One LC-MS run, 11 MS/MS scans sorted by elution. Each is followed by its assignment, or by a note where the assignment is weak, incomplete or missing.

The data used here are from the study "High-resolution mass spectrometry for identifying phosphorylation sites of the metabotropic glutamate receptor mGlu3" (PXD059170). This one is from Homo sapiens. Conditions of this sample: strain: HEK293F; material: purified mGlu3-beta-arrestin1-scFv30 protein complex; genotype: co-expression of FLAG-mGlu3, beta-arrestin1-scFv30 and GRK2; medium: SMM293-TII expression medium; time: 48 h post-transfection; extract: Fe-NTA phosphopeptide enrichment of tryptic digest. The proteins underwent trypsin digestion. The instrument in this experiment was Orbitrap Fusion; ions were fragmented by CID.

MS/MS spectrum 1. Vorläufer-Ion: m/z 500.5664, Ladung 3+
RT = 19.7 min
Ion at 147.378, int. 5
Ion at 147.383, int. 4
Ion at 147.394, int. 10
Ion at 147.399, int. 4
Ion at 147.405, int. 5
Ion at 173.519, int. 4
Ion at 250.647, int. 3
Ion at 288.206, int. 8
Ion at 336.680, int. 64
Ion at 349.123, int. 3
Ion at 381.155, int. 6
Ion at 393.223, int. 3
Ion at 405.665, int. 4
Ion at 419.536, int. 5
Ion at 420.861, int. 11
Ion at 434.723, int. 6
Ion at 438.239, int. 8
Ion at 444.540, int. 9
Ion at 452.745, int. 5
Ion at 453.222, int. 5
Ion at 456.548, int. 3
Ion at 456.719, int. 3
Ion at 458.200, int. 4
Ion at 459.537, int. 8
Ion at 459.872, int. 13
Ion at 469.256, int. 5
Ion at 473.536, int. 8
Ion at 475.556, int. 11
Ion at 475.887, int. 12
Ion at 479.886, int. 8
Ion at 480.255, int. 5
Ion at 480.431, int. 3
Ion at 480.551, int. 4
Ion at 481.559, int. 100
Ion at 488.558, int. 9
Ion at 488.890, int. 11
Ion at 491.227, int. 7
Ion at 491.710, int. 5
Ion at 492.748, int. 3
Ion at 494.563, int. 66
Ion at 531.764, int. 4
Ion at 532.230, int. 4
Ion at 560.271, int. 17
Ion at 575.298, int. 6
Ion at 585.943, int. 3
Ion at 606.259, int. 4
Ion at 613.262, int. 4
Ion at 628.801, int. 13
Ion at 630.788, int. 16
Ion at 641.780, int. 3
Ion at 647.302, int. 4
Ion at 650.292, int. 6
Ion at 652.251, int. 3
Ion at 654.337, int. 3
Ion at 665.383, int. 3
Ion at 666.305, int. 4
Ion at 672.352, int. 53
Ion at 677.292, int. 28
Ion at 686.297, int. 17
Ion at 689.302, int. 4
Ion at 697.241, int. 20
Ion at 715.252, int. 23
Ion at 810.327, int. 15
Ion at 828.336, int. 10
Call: (fo)-NTHC(cam)SSLPHYQK (confidence 0.80) / something else (confidence 0.20)
Peak identities: y5 2+ (336.680) | b6-H2O 2+ (349.123) | b3 (381.155) | y6 2+ (393.223) | b7-H2O 2+ (405.665) | y10 3+ (419.536) | y3 (438.239) | y11 3+ (453.222) | y8 2+ (480.255) | p-H2O 3+ (494.563) | y9 2+ (560.271) | y4 (575.298) | b10 2+ (613.262) | y10 2+ (628.801) | y5 (672.352) | b11 2+ (677.292) | b6-H2O (697.241) | b6 (715.252) | b7-H2O (810.327) | b7 (828.336)

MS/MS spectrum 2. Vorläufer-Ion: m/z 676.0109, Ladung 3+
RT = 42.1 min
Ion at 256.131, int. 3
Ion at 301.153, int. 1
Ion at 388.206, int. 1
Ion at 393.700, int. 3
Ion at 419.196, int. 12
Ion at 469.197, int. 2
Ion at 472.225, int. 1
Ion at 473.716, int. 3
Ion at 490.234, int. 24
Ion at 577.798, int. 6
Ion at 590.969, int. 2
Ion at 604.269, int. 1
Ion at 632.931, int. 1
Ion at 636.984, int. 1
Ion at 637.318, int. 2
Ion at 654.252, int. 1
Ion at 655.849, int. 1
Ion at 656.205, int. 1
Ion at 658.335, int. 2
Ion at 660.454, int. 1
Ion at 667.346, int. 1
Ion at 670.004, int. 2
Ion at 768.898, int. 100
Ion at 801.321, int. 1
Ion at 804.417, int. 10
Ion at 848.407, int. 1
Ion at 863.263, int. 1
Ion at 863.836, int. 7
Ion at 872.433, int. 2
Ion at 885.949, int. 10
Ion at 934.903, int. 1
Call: (fo)-VQYAPERPGPQPTAETTR (confidence 0.35) / something else (confidence 0.65)
Peak identities: b2 (256.131) | y7 2+ (388.206) | b3 (419.196) | b4-H2O (472.225) | b4 (490.234) | y11 2+ (577.798) | y16 3+ (590.969) | y12 2+ (655.849) | p-H2O 3+ (670.004) | y14 2+ (768.898) | y15 2+ (804.417) | b7 (872.433) | y16 2+ (885.949)

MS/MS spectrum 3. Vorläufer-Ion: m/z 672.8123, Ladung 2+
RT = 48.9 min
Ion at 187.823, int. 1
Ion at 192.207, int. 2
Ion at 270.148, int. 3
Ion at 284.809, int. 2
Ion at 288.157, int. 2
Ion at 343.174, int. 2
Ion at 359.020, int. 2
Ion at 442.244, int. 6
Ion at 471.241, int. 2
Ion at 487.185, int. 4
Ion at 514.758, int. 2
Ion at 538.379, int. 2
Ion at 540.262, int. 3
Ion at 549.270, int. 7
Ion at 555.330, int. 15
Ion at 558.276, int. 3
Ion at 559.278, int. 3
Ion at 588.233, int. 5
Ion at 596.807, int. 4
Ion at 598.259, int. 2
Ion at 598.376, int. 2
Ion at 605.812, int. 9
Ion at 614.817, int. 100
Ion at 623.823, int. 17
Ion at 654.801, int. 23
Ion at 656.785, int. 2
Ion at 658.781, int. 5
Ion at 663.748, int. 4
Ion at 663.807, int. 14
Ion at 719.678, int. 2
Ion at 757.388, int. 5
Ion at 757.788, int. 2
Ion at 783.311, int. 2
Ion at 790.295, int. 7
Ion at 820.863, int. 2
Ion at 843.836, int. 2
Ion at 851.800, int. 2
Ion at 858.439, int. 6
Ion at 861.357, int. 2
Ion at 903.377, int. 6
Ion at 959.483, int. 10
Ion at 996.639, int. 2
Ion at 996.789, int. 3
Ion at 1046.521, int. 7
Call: GREVLDSTTSS(ph)L (confidence 0.65) / GREVLDSTTS(ph)SL (confidence 0.25)
Peak identities for the first candidate: y3-H3PO4 (288.157) | b3 (343.174) | b4 (442.244) | b9-H2O 2+ (471.241) | y4 (487.185) | b10-H2O 2+ (514.758) | b5 (555.330) | b11-H3PO4 2+ (558.276) | y5 (588.233) | b11-H2O 2+ (598.259) | p-H3PO4 2+ (623.823) | p-H2O 2+ (663.807) | b7 (757.388) | y7 (790.295) | b8 (858.439) | y8 (903.377) | b9 (959.483) | b10 (1046.521)

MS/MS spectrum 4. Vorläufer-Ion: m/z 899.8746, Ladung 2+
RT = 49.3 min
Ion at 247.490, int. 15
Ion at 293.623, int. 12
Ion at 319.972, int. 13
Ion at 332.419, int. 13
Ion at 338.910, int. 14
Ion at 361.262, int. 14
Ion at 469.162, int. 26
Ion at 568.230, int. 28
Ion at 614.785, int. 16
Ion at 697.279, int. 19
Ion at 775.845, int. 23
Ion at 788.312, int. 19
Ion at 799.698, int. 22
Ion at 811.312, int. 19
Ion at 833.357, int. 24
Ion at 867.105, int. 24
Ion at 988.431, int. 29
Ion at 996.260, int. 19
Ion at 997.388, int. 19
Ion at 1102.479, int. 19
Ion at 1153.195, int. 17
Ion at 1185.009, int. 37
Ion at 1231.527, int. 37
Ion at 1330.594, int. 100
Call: REDEEESLNEVGYDD (confidence 0.99)
Share of listed intensity explained: 59%
Bonds covered: 7 of 14
Order not shown by the fragments: R1-E6, S7-L8, G12-Y13
Peak identities: y4 (469.162) | y5 (568.230) | y6 (697.279) | b13 2+ (775.845) | b6 (788.312) | y7 (811.312) | b14 2+ (833.357) | b8 (988.431) | b9 (1102.479) | b10 (1231.527) | b11 (1330.594)

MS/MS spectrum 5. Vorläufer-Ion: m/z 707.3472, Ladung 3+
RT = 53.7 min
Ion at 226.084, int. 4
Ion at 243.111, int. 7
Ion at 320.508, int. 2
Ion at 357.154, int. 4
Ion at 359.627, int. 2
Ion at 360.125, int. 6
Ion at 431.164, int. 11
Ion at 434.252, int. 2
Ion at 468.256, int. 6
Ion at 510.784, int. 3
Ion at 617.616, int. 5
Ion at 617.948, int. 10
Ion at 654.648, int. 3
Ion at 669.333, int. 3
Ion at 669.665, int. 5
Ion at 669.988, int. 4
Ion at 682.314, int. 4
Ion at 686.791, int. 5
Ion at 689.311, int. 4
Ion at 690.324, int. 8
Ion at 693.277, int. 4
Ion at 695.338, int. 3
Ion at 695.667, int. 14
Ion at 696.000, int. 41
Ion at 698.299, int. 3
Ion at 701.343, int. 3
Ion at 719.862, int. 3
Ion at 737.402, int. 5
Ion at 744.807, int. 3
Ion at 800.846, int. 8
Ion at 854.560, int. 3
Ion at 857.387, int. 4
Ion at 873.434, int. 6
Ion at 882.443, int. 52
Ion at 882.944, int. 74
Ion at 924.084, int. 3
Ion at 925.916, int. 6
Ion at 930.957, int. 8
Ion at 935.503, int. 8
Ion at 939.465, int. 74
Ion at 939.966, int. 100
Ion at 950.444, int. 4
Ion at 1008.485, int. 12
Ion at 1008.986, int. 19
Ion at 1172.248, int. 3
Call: NQNPDLTGLCEPTPQDHIK (confidence 0.90)
Share of listed intensity explained: 66%
Bonds covered: 6 of 18
Order not shown by the fragments: N1-Q2, P4-L6, G8-E11, P12-T13, P14-K19
Peak identities: b2-NH3 (226.084) | b2 (243.111) | b3 (357.154) | internal CEPT (431.164) | y8 2+ (468.256) | y12 2+ (669.333) | b6 (682.314) | p-H2O 3+ (701.343) | y13 2+ (719.862) | y6 (737.402) | y16-H2O 2+ (873.434) | y16 2+ (882.443) | y16 2+ isotope (882.944) | y17-NH3 2+ (930.957) | y8 (935.503) | y17 2+ (939.465) | y17 2+ isotope (939.966)

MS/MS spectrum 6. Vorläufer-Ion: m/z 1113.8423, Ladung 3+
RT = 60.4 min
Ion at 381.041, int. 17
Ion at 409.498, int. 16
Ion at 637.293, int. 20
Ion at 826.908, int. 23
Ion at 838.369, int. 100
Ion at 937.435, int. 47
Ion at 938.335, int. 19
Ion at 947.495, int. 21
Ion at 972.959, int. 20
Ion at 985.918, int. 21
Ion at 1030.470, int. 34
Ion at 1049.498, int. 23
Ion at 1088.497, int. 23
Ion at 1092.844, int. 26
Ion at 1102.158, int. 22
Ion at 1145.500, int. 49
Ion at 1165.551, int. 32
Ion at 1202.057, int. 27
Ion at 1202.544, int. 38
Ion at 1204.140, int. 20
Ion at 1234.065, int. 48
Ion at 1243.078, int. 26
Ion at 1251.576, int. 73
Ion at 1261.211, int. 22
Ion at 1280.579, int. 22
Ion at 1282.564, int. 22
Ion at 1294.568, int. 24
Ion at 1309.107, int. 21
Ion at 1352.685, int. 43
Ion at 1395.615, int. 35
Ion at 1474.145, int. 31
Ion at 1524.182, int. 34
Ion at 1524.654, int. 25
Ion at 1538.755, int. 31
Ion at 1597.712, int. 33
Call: PSAAVNHVSSTTSLGENYEDDDLVNSDEVM(ox)K (confidence 0.90)
Share of listed intensity explained: 61%
Bonds covered: 13 of 30
Order not shown by the fragments: P1-V8, S9-L14, G15-E16, N25-S26, D27-E28, V29-K31
Peak identities: y5 (637.293) | b17 2+ (826.908) | y7 (838.369) | y8 (937.435) | b19 2+ (972.959) | b20 2+ (1030.470) | b22 2+ (1145.500) | y10 (1165.551) | b23 2+ (1202.057) | b24-NH3 2+ (1243.078) | b24 2+ (1251.576) | y11 (1280.579) | y23 2+ (1282.564) | b14 (1352.685) | y12 (1395.615) | b28 2+ (1474.145) | y13 (1524.654) | b16 (1538.755)

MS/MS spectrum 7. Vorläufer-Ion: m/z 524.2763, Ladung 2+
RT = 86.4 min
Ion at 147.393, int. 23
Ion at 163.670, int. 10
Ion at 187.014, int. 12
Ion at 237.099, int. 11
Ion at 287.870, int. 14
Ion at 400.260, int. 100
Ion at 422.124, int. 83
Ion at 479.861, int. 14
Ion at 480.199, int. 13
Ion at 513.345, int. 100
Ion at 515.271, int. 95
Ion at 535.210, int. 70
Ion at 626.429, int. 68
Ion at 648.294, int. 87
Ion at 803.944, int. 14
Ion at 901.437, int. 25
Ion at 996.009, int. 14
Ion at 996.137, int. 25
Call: (fo)-DDYLLPGVK (confidence 0.85) / something else (confidence 0.15)
Share of listed intensity explained: 81%
Bonds covered: 4 of 8
Order not shown by the fragments: D1-Y3, P6-V8
Peak identities: y4 (400.260) | b3 (422.124) | y5 (513.345) | p-H2O 2+ (515.271) | b4 (535.210) | y6 (626.429) | b5 (648.294) | b8 (901.437)

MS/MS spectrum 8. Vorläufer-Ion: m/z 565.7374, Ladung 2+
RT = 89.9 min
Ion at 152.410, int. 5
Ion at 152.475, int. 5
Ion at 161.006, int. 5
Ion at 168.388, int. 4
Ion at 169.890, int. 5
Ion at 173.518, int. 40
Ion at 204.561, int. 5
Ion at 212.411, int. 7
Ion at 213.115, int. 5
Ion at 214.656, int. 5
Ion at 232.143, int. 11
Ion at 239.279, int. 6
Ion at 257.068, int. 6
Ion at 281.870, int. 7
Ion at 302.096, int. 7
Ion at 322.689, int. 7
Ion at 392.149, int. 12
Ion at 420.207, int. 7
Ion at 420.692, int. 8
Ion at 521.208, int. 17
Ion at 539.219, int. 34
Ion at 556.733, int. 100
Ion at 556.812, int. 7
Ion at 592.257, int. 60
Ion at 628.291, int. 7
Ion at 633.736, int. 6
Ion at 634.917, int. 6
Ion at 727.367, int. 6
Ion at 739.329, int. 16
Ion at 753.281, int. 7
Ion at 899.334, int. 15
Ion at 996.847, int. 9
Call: (fo)-FDTFGDGMGR (confidence 0.90)
Share of listed intensity explained: 63%
Bonds covered: 5 of 9
Order not shown by the fragments: F1-D2, G5-D6, G7-M8, G9-R10
Peak identities: y2 (232.143) | b3 (392.149) | y4 (420.207) | y8 2+ (420.692) | b4-H2O (521.208) | b4 (539.219) | p-H2O 2+ (556.733) | y6 (592.257) | y7 (739.329) | b8 (899.334)

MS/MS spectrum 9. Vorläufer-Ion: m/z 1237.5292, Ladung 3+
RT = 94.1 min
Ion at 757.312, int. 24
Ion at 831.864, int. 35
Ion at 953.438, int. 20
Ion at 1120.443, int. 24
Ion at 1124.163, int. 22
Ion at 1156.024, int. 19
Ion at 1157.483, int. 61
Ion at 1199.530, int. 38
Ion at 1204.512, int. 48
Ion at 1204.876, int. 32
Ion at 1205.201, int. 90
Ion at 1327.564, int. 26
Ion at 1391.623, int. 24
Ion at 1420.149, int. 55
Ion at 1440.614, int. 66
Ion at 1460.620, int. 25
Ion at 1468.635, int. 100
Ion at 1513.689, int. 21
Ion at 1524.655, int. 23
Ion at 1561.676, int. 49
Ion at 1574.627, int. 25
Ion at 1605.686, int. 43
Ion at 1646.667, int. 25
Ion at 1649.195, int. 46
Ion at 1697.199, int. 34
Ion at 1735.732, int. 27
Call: Q(deam)LGDSSGEGPEFVEEEEEVALRS(ph)DSEGSDYTPGK (confidence 0.50) / something else (confidence 0.50)
Peak identities: b8-H2O (757.312) | y15 2+ (831.864) | y9 (953.438) | p-H3PO4 3+ (1204.876) | p-H3PO4 3+ isotope (1205.201) | y26 2+ (1468.635) | b29-H3PO4 2+ (1524.655) | y28 2+ (1561.676) | y14-NH3 (1574.627) | b30-NH3 2+ (1646.667) | b31-NH3 2+ (1697.199)

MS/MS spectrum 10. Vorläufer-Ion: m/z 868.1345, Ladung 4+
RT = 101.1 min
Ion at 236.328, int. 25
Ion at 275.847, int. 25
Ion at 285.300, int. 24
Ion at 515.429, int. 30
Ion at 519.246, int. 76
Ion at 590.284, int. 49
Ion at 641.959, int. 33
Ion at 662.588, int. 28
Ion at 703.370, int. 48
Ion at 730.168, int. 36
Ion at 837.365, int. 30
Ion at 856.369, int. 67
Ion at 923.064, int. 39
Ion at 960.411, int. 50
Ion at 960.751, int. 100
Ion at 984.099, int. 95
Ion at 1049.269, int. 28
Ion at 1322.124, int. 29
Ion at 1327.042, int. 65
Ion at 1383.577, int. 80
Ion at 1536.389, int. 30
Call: LDDAHSLGSGAGEGY(ph)EPISDDELDEILAGDAEK picked at isotope +1 (confidence 0.35) / LDDAHS(ph)LGSGAGEGYEPISDDELDEILAGDAEK picked at isotope +1 (confidence 0.10) / LDDAHSLGS(ph)GAGEGYEPISDDELDEILAGDAEK picked at isotope +1 (confidence 0.05) / LDDAHSLGSGAGEGYEPIS(ph)DDELDEILAGDAEK picked at isotope +1 (confidence 0.05) / something else (confidence 0.45)
Peak identities for the first candidate: y5 (519.246) | y6 (590.284) | y7 (703.370) | b25 2+ (1327.042) | b26 2+ (1383.577)

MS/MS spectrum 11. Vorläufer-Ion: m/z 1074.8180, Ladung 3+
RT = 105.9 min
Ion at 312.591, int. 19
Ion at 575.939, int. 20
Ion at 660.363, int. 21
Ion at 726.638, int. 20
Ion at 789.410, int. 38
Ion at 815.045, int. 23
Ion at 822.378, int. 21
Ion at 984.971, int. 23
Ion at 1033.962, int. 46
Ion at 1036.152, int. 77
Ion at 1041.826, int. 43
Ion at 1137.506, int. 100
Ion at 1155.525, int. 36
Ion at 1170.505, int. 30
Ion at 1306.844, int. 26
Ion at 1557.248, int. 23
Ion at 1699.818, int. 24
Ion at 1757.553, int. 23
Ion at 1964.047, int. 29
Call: EPWDGRDGELPVEDDIDLS(ph)DVELDDLGK picked at isotope +1 (confidence 0.60) / something else (confidence 0.40)
Peak identities: y6 (660.363) | y7 (789.410) | y15-H3PO4 2+ (822.378) | y18-H3PO4 2+ (984.971) | y18 2+ (1033.962) | p-H3PO4 3+ (1041.826) | b10-H2O (1137.506) | b10 (1155.525) | y10 (1170.505)